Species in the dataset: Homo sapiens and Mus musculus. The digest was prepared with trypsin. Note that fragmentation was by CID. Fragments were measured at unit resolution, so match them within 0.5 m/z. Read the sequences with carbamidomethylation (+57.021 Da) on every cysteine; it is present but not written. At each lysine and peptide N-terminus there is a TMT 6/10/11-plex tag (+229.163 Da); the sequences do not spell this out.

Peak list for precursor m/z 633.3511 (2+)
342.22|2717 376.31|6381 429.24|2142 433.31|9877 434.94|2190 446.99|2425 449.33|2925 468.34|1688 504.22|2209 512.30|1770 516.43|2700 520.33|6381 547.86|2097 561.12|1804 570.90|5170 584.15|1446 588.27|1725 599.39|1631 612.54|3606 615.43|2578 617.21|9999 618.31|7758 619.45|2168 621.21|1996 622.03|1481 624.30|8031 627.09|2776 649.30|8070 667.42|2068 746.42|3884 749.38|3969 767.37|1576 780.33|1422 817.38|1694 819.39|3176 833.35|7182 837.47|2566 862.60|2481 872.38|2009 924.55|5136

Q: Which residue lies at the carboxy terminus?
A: K, lysine.

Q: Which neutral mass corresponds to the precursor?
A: 1264.688 Da, obtained as 2 × (m/z − 1.00728).

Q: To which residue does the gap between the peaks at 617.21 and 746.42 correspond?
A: With a residue mass of 129.04, glutamate (E) matches the gap of 129.21.

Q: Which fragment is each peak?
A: {"376.31": "y(1)", "433.31": "y(2)", "520.33": "y(3)", "649.30": "y(4)", "780.33": "y(5)", "617.21": "b(3)", "746.42": "b(4)", "833.35": "b(5)", "468.34": "b(2)-H2O", "599.39": "b(3)-H2O", "872.38": "b(6)-H2O", "624.30": "precursor-H2O++"}

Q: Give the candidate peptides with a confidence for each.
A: QQMESGK
Chance of being right: 95%
Other candidates: nothing close